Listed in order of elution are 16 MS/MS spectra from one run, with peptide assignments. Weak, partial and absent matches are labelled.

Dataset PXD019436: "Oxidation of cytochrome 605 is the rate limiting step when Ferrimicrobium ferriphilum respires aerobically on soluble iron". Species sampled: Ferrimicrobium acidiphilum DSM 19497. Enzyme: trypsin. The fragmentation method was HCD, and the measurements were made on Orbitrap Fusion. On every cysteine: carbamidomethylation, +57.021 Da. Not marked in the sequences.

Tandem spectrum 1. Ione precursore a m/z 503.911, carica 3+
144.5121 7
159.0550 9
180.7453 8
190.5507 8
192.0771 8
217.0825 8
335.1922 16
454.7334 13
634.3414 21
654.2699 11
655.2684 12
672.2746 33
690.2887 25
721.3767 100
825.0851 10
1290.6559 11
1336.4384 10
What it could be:
* SHNYTSVSEGLTSK, 90%
Annotated peaks:
  721.3767 y7
  672.2746 b6-H2O
  690.2887 b6
  634.3414 y6
  335.1922 y3
  217.0825 int. SE

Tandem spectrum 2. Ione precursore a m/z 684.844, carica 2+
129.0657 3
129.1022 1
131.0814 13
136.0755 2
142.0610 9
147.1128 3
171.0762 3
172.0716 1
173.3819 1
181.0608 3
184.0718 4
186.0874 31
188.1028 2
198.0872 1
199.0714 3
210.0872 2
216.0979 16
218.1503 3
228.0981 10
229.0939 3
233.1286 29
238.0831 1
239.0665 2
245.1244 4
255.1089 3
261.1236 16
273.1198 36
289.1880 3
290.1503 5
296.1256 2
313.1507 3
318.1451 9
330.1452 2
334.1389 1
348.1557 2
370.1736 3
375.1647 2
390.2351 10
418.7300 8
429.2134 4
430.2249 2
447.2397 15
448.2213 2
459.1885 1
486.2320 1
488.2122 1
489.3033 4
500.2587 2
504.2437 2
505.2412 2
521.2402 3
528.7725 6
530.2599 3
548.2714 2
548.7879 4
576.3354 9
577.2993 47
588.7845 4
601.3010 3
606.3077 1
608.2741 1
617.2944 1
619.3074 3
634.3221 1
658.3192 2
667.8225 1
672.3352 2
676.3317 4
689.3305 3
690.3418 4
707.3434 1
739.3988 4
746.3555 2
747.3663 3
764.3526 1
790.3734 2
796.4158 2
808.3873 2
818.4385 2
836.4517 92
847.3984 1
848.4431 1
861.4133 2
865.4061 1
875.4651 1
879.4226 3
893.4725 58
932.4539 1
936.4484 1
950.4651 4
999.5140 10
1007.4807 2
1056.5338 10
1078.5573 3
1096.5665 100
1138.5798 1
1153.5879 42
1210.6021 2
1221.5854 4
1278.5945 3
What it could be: no peptide assigned

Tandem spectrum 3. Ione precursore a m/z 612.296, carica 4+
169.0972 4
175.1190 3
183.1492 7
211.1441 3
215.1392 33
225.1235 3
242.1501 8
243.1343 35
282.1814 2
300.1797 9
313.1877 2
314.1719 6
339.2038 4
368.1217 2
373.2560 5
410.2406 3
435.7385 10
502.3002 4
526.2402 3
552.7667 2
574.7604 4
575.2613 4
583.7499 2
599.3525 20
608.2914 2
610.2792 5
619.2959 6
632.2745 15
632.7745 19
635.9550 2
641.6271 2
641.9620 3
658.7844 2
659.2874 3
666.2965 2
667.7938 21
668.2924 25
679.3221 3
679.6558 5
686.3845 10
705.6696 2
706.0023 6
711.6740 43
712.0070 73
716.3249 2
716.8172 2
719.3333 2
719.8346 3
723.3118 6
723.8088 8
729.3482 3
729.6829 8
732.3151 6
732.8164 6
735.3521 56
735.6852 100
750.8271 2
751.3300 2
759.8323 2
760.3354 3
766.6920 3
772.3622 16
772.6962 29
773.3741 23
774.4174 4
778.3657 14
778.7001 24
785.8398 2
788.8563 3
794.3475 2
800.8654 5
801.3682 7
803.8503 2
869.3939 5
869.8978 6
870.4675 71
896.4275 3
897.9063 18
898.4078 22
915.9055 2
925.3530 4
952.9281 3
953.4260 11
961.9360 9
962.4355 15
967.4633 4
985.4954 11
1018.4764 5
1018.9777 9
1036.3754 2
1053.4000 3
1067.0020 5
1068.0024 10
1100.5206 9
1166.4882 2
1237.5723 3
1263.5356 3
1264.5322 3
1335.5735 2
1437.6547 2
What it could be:
* IQ(deam)APIQGHYAEHDDPSSPEVVR, 90%
* IQAPIQ(deam)GHYAEHDDPSSPEVVR, 5%
Annotated peaks, taking the likeliest candidate:
  735.6852 y20(3+) 13C
  712.0070 y19(3+) 13C
  870.4675 y8
  735.3521 y20(3+)
  711.6740 y19(3+)
  243.1343 b2
  215.1392 a2
  778.7001 y21(3+) 13C
  898.4078 y16(2+) 13C
  599.3525 y5
  897.9063 y16(2+)
  962.4355 y17(2+) 13C
  778.3657 y21(3+)
  985.4954 y9
  953.4260 y17-NH3(2+)
  435.7385 y8(2+)
  686.3845 y6
  961.9360 y17(2+)
  300.1797 y5(2+)
  1018.9777 y18(2+) 13C
  1100.5206 y10
  242.1501 int. IQ
  801.3682 y14(2+) 13C
  183.1492 int. PI-CO
  314.1719 b3
  869.8978 y15(2+) 13C
  619.2959 y11(2+)
  1018.4764 y18(2+)
  800.8654 y14(2+)
  1067.0020 y19(2+)
  373.2560 y3
  679.6558 y18(3+) 13C
  869.3939 y15(2+)
  339.2038 int. PIQ
  169.0972 int. AP
  502.3002 y4
  788.8563 b14(2+)
  641.9620 y17(3+) 13C
  175.1190 y1
  225.1235 b2-H2O
  679.3221 y18(3+)
  410.2406 int. APIQ
  719.8346 y13(2+) 13C
  952.9281 y17-H2O(2+)
  1237.5723 y11
  526.2402 b14(3+)
  211.1441 int. PI
  719.3333 y13(2+)
  368.1217 int. HDD
  641.6271 y17(3+)
  1437.6547 y13
  915.9055 b17-NH3(2+)
  282.1814 int. API

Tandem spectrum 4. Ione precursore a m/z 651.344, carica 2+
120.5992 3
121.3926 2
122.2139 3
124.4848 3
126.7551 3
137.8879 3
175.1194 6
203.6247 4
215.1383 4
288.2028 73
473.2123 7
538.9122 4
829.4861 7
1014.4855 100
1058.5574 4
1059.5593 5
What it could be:
* SRNDQ(deam)IALDLR, 75%
Annotated peaks:
  1014.4855 b9
  288.2028 y2
  829.4861 y7
  473.2123 b4
  175.1194 y1
  1059.5593 y9 13C
  1058.5574 y9

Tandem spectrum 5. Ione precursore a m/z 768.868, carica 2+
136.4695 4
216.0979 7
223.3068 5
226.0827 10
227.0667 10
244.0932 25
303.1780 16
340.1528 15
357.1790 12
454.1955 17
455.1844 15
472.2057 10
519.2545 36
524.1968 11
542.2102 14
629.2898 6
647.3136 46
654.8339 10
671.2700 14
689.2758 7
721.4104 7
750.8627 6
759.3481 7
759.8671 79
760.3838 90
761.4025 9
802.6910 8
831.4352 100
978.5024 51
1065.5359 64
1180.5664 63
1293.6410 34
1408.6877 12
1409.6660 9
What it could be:
* QDLDSFALQSQ(deam)QR, 95%
Annotated peaks:
  831.4352 y7
  759.8671 precursor-H2O(2+)
  1065.5359 y9
  1180.5664 y10
  978.5024 y8
  647.3136 y5
  519.2545 y4
  1293.6410 y11
  244.0932 b2
  454.1955 b4-H2O
  303.1780 y2
  455.1844 b4-NH3
  340.1528 b3-NH3
  542.2102 b5-NH3
  1408.6877 y12
  357.1790 b3
  226.0827 b2-H2O
  472.2057 b4
  227.0667 b2-NH3
  689.2758 b6-NH3
  216.0979 a2

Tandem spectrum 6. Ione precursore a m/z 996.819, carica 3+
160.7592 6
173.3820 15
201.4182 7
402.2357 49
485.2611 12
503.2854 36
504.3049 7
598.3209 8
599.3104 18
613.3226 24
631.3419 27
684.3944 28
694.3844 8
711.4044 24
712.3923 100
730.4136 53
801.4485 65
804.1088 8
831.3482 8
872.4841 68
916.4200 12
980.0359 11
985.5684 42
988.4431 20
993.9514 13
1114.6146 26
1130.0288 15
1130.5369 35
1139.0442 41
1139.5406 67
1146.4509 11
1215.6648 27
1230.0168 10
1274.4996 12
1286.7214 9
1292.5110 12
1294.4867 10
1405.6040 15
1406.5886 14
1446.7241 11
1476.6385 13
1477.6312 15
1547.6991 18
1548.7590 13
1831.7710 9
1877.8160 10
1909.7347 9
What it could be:
* LLEQ(deam)AGVPSSNAN(deam)SATCATELAAVQTPTGK, 45%
* LLEQ(deam)AGVPSSN(deam)ANSATCATELAAVQTPTGK, 40%
Annotated peaks, taking the likeliest candidate:
  712.3923 b7
  872.4841 y9
  1139.5406 y23(2+) 13C
  801.4485 y8
  730.4136 y7
  402.2357 y4
  985.5684 y10
  1139.0442 y23(2+)
  503.2854 y5
  1130.5369 y23-NH3(2+)
  684.3944 a7
  631.3419 y6
  1215.6648 y12
  1114.6146 y11
  613.3226 b6
  1130.0288 y23-H2O(2+)
  485.2611 b4
  1446.7241 y14
  694.3844 b7-H2O

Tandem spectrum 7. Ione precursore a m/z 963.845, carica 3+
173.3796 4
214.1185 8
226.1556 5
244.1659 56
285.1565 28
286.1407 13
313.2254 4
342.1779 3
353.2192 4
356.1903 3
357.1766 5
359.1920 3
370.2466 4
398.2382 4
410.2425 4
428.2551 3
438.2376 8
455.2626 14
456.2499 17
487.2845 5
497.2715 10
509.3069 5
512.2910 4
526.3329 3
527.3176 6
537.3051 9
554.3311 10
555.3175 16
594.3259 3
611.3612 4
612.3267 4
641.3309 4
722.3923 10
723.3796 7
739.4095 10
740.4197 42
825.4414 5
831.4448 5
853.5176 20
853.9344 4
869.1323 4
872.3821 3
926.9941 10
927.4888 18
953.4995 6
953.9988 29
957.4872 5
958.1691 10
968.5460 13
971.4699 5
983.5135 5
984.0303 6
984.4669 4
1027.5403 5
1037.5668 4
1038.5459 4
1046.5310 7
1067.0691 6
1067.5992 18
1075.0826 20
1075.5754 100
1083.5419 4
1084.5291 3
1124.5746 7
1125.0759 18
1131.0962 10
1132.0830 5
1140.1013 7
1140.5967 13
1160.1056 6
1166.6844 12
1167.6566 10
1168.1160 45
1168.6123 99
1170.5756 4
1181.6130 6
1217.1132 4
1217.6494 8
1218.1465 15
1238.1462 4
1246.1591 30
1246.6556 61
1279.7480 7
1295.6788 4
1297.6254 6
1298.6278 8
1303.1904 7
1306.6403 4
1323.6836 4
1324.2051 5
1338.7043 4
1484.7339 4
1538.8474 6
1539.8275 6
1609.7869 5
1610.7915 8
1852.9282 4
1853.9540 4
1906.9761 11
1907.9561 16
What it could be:
* VNALGVGQPSIGQ(deam)Q(deam)GSDIVVDLPGVKDPK, 45%
* VNALGVGQ(deam)PSIGQ(deam)QGSDIVVDLPGVKDPK, 25%
* VNALGVGQ(deam)PSIGQQ(deam)GSDIVVDLPGVKDPK, 20%
Annotated peaks, taking the likeliest candidate:
  1075.5754 b12-H2O
  1168.6123 y23(2+)
  1246.6556 y25(2+)
  244.1659 y2
  740.4197 y7
  285.1565 b3
  853.5176 y8
  1067.5992 y10
  927.4888 y18(2+)
  1218.1465 y24(2+)
  455.2626 b5
  1140.5967 y22(2+) 13C
  968.5460 y9
  1166.6844 y11
  739.4095 b8
  722.3923 b8-NH3
  554.3311 b6
  958.1691 precursor-NH3(3+)
  497.2715 int. PGVKD
  1131.0962 y22-H2O(2+)
  537.3051 b6-NH3
  1610.7915 b17
  438.2376 b5-NH3
  214.1185 b2
  1303.1904 y26(2+)
  1140.1013 y22(2+)
  1279.7480 y12
  1067.0691 y21-H2O(2+)
  1538.8474 y15
  984.0303 y19(2+)
  1160.1056 y23-NH3(2+)
  1027.5403 y20(2+)
  226.1556 y2-H2O
  487.2845 y4
  825.4414 y16-H2O(2+)
  869.1323 y26(3+)
  1338.7043 y27(2+)
  1238.1462 y25-NH3(2+)
  370.2466 a4
  1853.9540 y18
  611.3612 b7
  1323.6836 b27(2+)
  398.2382 b4
  526.3329 a6
  594.3259 b7-NH3
  342.1779 int. GVGQ
  359.1920 y3

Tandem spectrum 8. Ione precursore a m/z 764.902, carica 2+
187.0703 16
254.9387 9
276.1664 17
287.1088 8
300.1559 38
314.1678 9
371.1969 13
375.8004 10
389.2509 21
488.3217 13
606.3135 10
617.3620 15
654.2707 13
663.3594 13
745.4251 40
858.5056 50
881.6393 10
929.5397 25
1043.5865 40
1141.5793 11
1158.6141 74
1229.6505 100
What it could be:
* DAIADNALQQ(deam)VLTR, 95%
Annotated peaks:
  1229.6505 y11
  1158.6141 y10
  858.5056 y7
  1043.5865 y9
  745.4251 y6
  300.1559 b3
  929.5397 y8
  389.2509 y3
  276.1664 y2
  187.0703 b2
  617.3620 y5
  488.3217 y4
  654.2707 b7-NH3
  663.3594 y12-NH3(2+)
  371.1969 b4
  1141.5793 y10-NH3

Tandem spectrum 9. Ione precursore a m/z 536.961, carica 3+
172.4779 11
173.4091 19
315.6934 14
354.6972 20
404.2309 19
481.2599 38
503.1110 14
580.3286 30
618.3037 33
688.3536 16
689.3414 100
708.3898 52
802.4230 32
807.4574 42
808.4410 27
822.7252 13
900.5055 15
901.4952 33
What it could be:
* HMLVVQVIAQ(deam)QWR, 50%
* HMLVVQVIAQQ(deam)WR, 45%
Annotated peaks, taking the likeliest candidate:
  689.3414 y5
  708.3898 b6
  807.4574 b7
  481.2599 b4
  901.4952 y7
  618.3037 y4
  802.4230 y6
  580.3286 b5
  354.6972 b6(2+)
  404.2309 b7(2+)

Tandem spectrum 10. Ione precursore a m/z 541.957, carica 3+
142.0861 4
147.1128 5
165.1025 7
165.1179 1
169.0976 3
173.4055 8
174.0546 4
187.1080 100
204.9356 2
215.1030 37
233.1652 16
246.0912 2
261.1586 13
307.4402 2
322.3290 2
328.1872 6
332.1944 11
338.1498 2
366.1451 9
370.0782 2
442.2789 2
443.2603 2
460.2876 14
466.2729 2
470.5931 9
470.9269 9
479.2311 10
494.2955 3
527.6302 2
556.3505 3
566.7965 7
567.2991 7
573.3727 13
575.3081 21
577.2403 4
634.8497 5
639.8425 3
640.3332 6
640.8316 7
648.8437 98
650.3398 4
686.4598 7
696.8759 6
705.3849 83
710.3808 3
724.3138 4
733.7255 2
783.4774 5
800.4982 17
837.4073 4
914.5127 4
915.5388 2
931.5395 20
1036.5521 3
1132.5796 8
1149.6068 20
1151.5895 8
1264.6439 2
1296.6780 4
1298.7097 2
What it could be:
* DVIFW(diox)MNLLKANK, 90%
Annotated peaks:
  187.1080 a2
  648.8437 y10(2+)
  705.3849 y11(2+)
  215.1030 b2
  575.3081 y9(2+)
  1149.6068 y9
  931.5395 y8
  800.4982 y7
  460.2876 y4
  573.3727 y5
  261.1586 y2
  332.1944 y3
  479.2311 int. IFW(diox)
  470.9269 y11(3+) 13C
  366.1451 int. FW(diox)
  470.5931 y11(3+)
  1132.5796 y9-NH3
  640.8316 y10-NH3(2+) 13C
  567.2991 y9-NH3(2+) 13C
  566.7965 y9-NH3(2+)
  686.4598 y6
  696.8759 y11-NH3(2+)
  640.3332 y10-NH3(2+)
  328.1872 b3
  783.4774 y7-NH3
  147.1128 y1
  1296.6780 y10
  577.2403 int. W(diox)MNL
  914.5127 y8-NH3
  556.3505 y5-NH3
  466.2729 y8(2+)
  442.2789 y4-H2O
  443.2603 y4-NH3
  338.1498 int. FW(diox)-CO
  246.0912 int. MN

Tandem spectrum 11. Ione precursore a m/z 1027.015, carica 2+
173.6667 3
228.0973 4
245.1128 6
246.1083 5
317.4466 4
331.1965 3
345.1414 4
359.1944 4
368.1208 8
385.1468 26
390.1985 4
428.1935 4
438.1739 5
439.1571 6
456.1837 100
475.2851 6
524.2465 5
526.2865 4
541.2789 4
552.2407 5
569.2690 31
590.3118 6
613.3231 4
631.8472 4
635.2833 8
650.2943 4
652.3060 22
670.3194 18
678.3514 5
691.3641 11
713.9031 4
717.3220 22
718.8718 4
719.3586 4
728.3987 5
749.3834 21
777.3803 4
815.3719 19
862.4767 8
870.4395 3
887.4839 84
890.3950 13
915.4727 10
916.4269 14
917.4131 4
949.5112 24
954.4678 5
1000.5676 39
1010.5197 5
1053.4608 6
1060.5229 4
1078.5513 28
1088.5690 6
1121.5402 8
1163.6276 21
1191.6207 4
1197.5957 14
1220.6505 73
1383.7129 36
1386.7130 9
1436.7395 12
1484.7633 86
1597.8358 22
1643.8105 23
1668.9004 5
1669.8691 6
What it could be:
* (fo)-AGNNAITYGYLPVTDLSQK, 50%
Annotated peaks:
  456.1837 b5
  1484.7633 y13
  887.4839 y8
  1220.6505 y11
  1000.5676 y9
  1383.7129 y12
  569.2690 b6
  385.1468 b4
  652.3060 b7-H2O
  1597.8358 y14
  1163.6276 y10
  815.3719 b8-H2O
  670.3194 b7
  890.3950 b9
  691.3641 y6
  368.1208 b4-NH3
  439.1571 b5-NH3
  1053.4608 b10
  475.2851 y4
  590.3118 y5
  438.1739 b5-H2O
  1668.9004 y15
  552.2407 b6-NH3
  526.2865 int. PVTDL
  613.3231 int. PVTDLS

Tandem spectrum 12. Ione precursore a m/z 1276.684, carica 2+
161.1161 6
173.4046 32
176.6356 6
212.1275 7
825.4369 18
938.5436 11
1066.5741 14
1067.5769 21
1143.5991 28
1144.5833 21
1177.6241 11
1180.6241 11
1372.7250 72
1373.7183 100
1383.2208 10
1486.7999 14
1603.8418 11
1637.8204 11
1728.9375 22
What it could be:
* ISPQVAEVLEIPVGSYEPN(deam)QLIR, 25%
* ISPQVAEVLEIPVGSYEPNQ(deam)LIR, 25%
Annotated peaks, taking the likeliest candidate:
  1373.7183 y12
  1728.9375 y15
  1066.5741 b10
  1486.7999 y13

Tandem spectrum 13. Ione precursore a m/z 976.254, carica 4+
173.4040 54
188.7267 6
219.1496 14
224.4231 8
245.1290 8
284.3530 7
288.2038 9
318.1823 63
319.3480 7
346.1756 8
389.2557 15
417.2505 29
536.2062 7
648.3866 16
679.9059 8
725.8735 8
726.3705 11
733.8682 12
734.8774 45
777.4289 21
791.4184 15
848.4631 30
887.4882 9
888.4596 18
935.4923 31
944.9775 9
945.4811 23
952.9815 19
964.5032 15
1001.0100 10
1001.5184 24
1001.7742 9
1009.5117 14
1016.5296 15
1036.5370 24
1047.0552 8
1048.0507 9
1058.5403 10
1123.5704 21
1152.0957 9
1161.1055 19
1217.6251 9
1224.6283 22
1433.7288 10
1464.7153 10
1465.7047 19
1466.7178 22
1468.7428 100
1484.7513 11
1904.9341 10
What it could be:
* AVFVP(ox)NASYSGPVKPSLSQFVELPFTSTSAEFNVLR, 15%
* AVFVPNASYSGP(ox)VKPSLSQFVELPFTSTSAEFNVLR, 15%
* AVFVPNASYSGPVKP(ox)SLSQFVELPFTSTSAEFNVLR, 10%
Annotated peaks, taking the likeliest candidate:
  1468.7428 y13
  318.1823 b3
  734.8774 y13(2+)
  935.4923 y8
  848.4631 y7
  417.2505 b4
  1036.5370 y9
  1224.6283 y11
  777.4289 y6
  1123.5704 y10
  1161.1055 b22(2+)
  648.3866 y5
  389.2557 a4
  964.5032 b19-H2O(2+)
  791.4184 y14(2+)
  726.3705 y13-NH3(2+)
  1433.7288 b14
  1217.6251 b23(2+)
  288.2038 y2
  1152.0957 b22-H2O(2+)
  1047.0552 b20(2+)
  725.8735 y13-H2O(2+)
  245.1290 int. PF
  346.1756 int. PFT

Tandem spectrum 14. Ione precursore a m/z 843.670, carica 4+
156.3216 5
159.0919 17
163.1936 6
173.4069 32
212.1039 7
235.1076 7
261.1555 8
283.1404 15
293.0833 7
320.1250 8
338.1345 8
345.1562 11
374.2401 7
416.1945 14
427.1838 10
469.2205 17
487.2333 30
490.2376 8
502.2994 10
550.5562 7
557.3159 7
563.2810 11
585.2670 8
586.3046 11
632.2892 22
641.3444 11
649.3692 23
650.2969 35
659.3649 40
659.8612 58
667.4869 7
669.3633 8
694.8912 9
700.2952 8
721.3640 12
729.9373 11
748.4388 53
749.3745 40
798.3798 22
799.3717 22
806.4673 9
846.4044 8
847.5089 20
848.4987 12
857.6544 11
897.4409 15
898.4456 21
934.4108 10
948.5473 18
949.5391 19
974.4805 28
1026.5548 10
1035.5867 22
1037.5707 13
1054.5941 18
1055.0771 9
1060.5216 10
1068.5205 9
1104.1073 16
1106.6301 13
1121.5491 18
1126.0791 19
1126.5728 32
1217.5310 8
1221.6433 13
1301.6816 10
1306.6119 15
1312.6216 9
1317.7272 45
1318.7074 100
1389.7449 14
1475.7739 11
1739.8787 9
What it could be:
* SAWAAYVPGAFPDNVVSYSAPN(deam)ASTVVFQLNK, 90%
* SAWAAYVPGAFPDN(deam)VVSYSAPNASTVVFQLNK, 5%
Annotated peaks, taking the likeliest candidate:
  1318.7074 y12
  659.8612 y12(2+)
  748.4388 y6
  749.3745 b7
  650.2969 b6
  1126.5728 y21(2+) 13C
  487.2333 b5
  974.4805 b10
  649.3692 y5
  632.2892 b6-H2O
  1035.5867 y9
  847.5089 y7
  1126.0791 y21(2+)
  948.5473 y8
  1121.5491 b11
  469.2205 b5-H2O
  159.0919 Imm-W
  416.1945 b4
  1389.7449 y13
  1106.6301 y10
  1221.6433 y11
  345.1562 b3
  502.2994 y4
  1301.6816 y12-NH3
  1068.5205 y20-H2O(2+)
  320.1250 int. SYS-H2O
  338.1345 int. SYS
  846.4044 b8
  261.1555 y2
  585.2670 int. PGAFPD
  374.2401 y3
  235.1076 int. AY

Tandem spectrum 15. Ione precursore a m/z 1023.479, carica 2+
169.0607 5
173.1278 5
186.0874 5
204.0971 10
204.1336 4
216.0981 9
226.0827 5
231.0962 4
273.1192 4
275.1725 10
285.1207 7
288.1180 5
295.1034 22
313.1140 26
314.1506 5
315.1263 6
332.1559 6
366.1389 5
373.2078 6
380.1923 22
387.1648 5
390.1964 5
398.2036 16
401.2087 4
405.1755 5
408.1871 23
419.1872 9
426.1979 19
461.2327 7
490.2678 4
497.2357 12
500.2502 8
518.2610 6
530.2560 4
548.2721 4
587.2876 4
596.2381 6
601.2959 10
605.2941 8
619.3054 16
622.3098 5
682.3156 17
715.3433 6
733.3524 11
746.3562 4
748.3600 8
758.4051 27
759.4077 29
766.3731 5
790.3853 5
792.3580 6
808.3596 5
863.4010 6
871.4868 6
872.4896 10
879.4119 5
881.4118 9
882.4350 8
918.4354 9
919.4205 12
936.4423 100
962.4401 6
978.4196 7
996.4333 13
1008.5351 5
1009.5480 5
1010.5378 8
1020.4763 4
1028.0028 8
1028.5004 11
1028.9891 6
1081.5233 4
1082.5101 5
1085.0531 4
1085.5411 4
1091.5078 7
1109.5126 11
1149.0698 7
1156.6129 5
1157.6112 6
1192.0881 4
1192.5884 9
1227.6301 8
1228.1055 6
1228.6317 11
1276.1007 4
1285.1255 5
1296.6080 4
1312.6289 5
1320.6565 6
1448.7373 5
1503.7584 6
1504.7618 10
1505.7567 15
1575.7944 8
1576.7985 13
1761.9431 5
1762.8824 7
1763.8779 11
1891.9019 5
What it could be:
* TEGLFAFDDIPGYSLSQGQ as its M+1 isotope, 99%
Annotated peaks:
  936.4423 y9
  619.3054 b6
  996.4333 b9
  919.4205 y9-NH3
  1109.5126 b10
  204.0971 y2
  601.2959 b6-H2O
  918.4354 y9-H2O
  881.4118 b8
  419.1872 y4
  605.2941 int. PGYSLS
  748.3600 b7-H2O
  978.4196 b9-H2O
  1091.5078 b10-H2O
  518.2610 int. PGYSL
  863.4010 b8-H2O
  373.2078 a4
  315.1263 y3-NH3
  332.1559 y3
  288.1180 b3
  405.1755 int. PGYS
  766.3731 b7
  186.0874 y2-H2O
  530.2560 b5-H2O
  273.1192 int. SQG
  401.2087 b4
  1081.5233 a10
  231.0962 b2
  548.2721 b5

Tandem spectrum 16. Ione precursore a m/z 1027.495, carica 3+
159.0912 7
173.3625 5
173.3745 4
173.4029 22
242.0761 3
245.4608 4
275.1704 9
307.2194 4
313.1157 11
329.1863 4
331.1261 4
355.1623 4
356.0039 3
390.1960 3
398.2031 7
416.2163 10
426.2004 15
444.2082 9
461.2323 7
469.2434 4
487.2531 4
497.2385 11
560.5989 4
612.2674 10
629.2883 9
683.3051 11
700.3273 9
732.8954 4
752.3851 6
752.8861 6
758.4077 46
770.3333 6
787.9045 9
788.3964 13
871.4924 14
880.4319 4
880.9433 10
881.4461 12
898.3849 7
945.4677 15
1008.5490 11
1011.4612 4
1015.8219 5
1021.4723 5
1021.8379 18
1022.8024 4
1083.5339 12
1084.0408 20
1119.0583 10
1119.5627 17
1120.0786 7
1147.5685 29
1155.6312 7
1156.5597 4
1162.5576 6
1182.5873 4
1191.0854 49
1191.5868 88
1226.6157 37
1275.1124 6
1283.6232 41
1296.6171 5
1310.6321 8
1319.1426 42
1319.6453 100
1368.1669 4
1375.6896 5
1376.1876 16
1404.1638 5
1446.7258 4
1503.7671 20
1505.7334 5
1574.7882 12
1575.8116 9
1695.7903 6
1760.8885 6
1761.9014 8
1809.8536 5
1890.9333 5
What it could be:
* AN(deam)GSIANASGALYEWAGGYAFHLPTVADAGK, 95%
Annotated peaks:
  1319.6453 y26(2+) 13C
  1191.5868 b13
  1191.0854 y23(2+)
  758.4077 y8
  1319.1426 y26(2+)
  1283.6232 y25(2+)
  1226.6157 y24(2+)
  1147.5685 y22(2+)
  1503.7671 y15
  1084.0408 y20(2+) 13C
  1021.8379 precursor-NH3(3+)
  1119.5627 y21(2+) 13C
  945.4677 y18(2+)
  426.2004 b5-H2O
  871.4924 y9
  1574.7882 y16
  1083.5339 y20(2+)
  881.4461 y17(2+) 13C
  497.2385 b6-H2O
  683.3051 b8-NH3
  313.1157 b4-H2O
  1008.5490 y10
  1119.0583 y21(2+)
  612.2674 b7-NH3
  416.2163 a5
  880.9433 y17(2+)
  700.3273 b8
  275.1704 y3
  787.9045 y16(2+)
  444.2082 b5
  629.2883 b7
  1761.9014 y17 13C
  1310.6321 b26(2+)
  461.2323 y5
  1155.6312 y11
  159.0912 Imm-W
  898.3849 b11-NH3
  1275.1124 y25-NH3(2+)
  1760.8885 y17
  752.8861 y15(2+) 13C
  770.3333 b9-NH3
  752.3851 y15(2+)
  1375.6896 y27(2+)
  1182.5873 y23-NH3(2+)
  1011.4612 b12-NH3
  1446.7258 y14
  331.1261 b4
  390.1960 y4